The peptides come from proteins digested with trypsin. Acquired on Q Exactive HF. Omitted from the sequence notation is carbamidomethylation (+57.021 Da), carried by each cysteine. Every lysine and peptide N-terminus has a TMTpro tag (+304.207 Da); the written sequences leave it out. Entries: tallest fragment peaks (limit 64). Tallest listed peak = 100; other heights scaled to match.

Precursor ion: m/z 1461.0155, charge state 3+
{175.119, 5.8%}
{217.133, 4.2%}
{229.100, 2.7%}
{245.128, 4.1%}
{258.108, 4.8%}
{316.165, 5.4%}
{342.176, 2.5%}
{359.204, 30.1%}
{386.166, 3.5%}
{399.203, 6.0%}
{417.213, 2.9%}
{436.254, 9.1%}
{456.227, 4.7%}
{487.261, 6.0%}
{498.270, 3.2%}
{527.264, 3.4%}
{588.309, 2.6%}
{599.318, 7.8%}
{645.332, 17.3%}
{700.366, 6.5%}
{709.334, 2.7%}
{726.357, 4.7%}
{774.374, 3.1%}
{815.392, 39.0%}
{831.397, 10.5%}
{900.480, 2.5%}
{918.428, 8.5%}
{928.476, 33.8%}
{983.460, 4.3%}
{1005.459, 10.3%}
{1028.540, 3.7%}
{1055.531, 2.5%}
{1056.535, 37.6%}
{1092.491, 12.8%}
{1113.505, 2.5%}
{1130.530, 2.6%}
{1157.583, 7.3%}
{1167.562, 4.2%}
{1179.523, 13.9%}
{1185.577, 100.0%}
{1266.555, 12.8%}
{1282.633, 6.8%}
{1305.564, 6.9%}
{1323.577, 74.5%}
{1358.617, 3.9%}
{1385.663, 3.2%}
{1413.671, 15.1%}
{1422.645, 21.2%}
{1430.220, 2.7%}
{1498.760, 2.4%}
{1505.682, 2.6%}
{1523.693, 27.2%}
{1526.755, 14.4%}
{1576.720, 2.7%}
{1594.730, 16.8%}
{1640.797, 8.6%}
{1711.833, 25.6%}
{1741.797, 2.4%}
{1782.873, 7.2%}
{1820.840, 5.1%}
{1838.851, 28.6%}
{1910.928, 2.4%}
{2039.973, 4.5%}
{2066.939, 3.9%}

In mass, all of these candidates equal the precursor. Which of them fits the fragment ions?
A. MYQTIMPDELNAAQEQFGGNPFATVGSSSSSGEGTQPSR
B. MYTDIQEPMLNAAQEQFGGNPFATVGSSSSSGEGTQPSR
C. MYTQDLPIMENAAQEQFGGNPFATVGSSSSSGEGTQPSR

B = MYTDIQEPMLNAAQEQFGGNPFATVGSSSSSGEGTQPSR.

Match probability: 0.99
Assignments:
175.119 → y1
359.204 → y3
487.261 → y4
588.309 → y5
645.332 → y6
774.374 → y7
831.397 → y8
918.428 → y9
1005.459 → y10
1092.491 → y11
1179.523 → y12
1266.555 → y13
1323.577 → y14
1422.645 → y15
1523.693 → y16
1594.730 → y17
1741.797 → y18
1838.851 → y19
2066.939 → y22
436.254 → b1
599.318 → b2
700.366 → b3
815.392 → b4
928.476 → b5
1056.535 → b6
1185.577 → b7
1282.633 → b8
1413.671 → b9
1526.755 → b10
1640.797 → b11
1711.833 → b12
1782.873 → b13
1910.928 → b14
2039.973 → b15
342.176 → y3-NH3
1305.564 → y14-H2O
1505.682 → y16-H2O
1576.720 → y17-H2O
1820.840 → y19-H2O
1167.562 → b7-H2O
900.480 → a5
1028.540 → a6
1157.583 → a7
1498.760 → a10
217.133 → internal PF-CO
229.100 → internal PM
245.128 → internal PF
258.108 → internal QE
316.165 → internal PFA
386.166 → internal QEQ
417.213 → internal PFAT
456.227 → internal PMLN
527.264 → internal PMLNA